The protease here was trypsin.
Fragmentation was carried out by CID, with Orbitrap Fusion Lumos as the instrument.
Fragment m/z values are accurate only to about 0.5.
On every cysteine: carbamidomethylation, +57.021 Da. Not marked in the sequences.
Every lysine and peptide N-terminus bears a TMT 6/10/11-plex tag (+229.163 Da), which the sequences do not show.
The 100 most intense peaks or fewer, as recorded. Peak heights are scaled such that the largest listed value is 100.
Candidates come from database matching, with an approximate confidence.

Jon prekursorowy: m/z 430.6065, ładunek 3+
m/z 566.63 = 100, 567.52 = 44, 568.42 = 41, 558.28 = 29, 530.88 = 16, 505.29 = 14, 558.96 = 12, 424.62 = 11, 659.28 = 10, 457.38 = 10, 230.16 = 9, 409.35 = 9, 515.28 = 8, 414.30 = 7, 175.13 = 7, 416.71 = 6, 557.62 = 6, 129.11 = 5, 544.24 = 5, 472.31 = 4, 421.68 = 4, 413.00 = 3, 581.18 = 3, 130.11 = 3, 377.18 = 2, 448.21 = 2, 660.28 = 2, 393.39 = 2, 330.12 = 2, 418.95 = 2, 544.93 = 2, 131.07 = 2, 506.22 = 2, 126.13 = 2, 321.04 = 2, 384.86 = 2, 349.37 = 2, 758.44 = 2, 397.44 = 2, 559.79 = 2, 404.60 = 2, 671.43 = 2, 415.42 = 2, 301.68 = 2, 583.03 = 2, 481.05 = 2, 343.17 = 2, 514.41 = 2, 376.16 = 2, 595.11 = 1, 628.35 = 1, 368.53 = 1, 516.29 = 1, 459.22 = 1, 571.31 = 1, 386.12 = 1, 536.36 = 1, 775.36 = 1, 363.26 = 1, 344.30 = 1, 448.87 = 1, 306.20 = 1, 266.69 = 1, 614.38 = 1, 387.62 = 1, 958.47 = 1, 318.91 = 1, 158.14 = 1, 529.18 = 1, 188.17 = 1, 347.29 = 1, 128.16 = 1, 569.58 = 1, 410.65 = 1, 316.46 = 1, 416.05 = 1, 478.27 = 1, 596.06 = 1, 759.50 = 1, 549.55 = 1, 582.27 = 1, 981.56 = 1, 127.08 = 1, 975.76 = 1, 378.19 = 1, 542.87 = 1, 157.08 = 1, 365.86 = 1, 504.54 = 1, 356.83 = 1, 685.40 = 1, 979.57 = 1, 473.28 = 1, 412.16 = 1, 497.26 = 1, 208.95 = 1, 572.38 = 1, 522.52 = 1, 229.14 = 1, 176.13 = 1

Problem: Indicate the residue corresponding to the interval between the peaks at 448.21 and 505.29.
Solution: The two peaks differ by 57.08; this matches glycine (G), residue mass 57.02.

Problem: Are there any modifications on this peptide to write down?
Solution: No, none.

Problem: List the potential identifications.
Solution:
#1 FAGPGVKR - 0.99

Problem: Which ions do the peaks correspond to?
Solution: 175.13: y1, 230.16: y4+++, 393.39: y5++, 421.68: y6++, 457.38: y7++, 377.18: b1, 448.21: b2, 505.29: b3, 659.28: b5, 330.12: b5++, 558.28: b7++, 515.28: y2-NH3, 424.62: precursor-H2O+++, 378.19: b1 isotope, 506.22: b3 isotope, 516.29: y2-NH3 isotope, 660.28: b5 isotope

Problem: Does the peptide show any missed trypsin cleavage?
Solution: Uncut after K7; total 1.